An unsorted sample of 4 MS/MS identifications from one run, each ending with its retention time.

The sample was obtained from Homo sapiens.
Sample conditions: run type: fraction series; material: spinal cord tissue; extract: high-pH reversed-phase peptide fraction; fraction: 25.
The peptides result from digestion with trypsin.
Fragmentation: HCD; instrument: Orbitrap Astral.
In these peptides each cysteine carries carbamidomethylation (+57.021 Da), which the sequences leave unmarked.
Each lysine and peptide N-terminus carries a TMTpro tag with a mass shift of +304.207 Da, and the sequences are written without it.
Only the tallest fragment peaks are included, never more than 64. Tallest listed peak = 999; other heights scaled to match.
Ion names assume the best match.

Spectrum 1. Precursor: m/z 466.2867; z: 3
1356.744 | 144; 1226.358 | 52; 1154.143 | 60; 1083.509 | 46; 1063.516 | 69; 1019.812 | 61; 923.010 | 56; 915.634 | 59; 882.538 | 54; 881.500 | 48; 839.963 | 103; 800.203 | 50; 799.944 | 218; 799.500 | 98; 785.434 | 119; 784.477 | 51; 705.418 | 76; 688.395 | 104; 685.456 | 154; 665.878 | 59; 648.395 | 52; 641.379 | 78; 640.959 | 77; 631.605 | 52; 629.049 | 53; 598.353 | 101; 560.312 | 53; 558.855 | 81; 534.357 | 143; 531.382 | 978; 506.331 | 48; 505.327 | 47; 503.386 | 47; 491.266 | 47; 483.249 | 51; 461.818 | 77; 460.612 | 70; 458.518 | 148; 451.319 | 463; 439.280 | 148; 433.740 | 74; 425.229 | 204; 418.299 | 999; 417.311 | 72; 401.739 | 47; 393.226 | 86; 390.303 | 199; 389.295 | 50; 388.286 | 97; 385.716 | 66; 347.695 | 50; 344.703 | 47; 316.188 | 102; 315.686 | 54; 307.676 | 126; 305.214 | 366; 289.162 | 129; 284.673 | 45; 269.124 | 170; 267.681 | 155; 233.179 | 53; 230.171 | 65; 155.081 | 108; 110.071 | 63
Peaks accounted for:
y1+	451.32
y2+	598.35
y5++	433.74
b1+	418.30
b2+	531.38
b4+	685.46
b5+	799.50
y2-CH4SO+	534.36
y3-CH4SO+	648.40
y4-CH4SO+	705.42
y5-CH4SO++	401.74
y5-NH3++	425.23
b6-CH4SO+	882.54
a1+	390.30
a2+	503.39
precursor-NH3+++	460.61
internal PG	155.08
internal PGN	269.12
intact tag	305.21
Candidate sequences:
  ILPGNM[Oxidation]K | 0.98
RT: 4.7 min

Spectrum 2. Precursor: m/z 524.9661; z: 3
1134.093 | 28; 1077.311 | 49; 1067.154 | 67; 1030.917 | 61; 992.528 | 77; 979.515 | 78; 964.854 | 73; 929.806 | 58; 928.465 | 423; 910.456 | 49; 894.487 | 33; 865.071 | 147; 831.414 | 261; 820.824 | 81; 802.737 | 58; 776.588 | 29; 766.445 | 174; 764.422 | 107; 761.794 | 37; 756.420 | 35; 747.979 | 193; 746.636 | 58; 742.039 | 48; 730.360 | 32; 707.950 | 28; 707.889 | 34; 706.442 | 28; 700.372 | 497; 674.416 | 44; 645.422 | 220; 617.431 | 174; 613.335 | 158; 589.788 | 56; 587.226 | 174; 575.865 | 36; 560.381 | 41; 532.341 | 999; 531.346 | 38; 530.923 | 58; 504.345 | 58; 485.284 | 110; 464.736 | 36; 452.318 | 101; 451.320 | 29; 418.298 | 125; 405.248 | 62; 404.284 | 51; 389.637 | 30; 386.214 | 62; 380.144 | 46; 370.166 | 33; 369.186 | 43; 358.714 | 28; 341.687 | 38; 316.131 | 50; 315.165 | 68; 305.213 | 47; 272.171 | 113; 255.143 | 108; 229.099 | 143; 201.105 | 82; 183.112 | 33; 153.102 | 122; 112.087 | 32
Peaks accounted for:
y2+	272.17
y3+	386.21
y4+	485.28
y5+	613.34
y6+	700.37
y7+	831.41
y8+	928.47
y8++	464.74
b1+	418.30
b2+	532.34
b3+	645.42
y2-NH3+	255.14
y3-NH3+	369.19
y6-H2O++	341.69
y8-H2O+	910.46
a2+	504.35
a3+	617.43
internal PM-CO	201.11
internal PM	229.10
internal SQV	315.17
internal PMS	316.13
imm(R-NH3)	112.09
intact tag	305.21
Candidate sequences:
  LNIPMSQVNPR | 0.99
RT: 7.3 min

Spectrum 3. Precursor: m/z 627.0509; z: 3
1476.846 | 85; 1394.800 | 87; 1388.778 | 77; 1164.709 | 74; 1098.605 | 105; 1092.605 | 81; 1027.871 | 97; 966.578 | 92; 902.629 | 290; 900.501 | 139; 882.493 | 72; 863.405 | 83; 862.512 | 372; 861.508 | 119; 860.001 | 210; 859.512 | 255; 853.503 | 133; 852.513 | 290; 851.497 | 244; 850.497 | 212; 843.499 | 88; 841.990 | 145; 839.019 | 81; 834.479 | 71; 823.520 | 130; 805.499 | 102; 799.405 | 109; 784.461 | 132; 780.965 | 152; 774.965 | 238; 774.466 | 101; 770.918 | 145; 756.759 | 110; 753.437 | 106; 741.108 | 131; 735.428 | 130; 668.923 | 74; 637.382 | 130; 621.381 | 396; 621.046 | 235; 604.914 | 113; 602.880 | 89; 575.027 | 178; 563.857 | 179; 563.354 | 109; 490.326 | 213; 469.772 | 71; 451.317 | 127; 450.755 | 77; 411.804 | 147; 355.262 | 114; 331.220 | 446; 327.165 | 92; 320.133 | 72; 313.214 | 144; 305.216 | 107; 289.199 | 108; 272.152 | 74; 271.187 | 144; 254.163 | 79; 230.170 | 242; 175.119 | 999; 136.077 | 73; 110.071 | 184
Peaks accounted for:
y1+	175.12
y2+	331.22
y4++	272.15
y6+	753.44
y7+	900.50
y7++	450.76
b3++	490.33
b4++	563.86
b6++	668.92
b8++	774.97
y6-H2O+	735.43
y7-H2O+	882.49
precursor-H2O+++	621.05
precursor-NH3+++	621.38
Candidate sequences:
  KIEFPLPDRR | 0.95
RT: 5.8 min

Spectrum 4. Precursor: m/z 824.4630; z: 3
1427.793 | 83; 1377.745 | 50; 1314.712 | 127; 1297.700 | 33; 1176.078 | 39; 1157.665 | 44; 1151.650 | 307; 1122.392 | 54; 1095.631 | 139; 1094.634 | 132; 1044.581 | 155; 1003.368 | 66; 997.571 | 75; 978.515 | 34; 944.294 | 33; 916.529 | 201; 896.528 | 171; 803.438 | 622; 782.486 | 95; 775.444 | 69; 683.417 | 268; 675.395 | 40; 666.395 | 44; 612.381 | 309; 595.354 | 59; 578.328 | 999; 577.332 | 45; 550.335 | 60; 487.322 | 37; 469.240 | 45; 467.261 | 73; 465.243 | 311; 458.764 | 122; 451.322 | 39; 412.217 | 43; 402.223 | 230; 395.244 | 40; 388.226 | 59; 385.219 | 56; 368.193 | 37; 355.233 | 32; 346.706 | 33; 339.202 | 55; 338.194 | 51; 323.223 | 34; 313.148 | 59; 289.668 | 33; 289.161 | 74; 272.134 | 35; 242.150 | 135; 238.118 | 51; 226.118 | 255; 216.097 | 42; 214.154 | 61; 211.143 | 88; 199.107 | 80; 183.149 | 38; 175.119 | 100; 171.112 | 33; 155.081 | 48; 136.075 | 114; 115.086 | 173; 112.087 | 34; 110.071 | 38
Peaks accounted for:
y1+	175.12
y2+	289.16
y5+	612.38
y6+	683.42
y7+	782.49
y8+	896.53
y9+	997.57
y10+	1094.63
y11+	1151.65
y12+	1314.71
y13+	1427.79
b1+	465.24
b2+	578.33
b4+	803.44
b5+	916.53
b6+	1044.58
b7+	1157.67
b9+	1377.75
y2-NH3+	272.13
y3-NH3+	385.22
y5-NH3+	595.35
y6-NH3+	666.40
a2+	550.34
a4+	775.44
internal GP	155.08
internal VA	171.11
internal LP-CO	183.15
internal PT	199.11
internal LP	211.14
internal QI-CO	214.15
internal TN	216.10
internal PQ	226.12
internal QI	242.15
internal PTN	313.15
internal LPQ	339.20
internal IQL	355.23
internal PTNV	412.22
internal PQIQ	467.26
imm(R-NH3)	112.09
imm(Y)	136.08
y10+ isotope	1095.63
Candidate sequences:
  CLPQIQLYGPTNVAPIINR | 0.99
RT: 13.2 min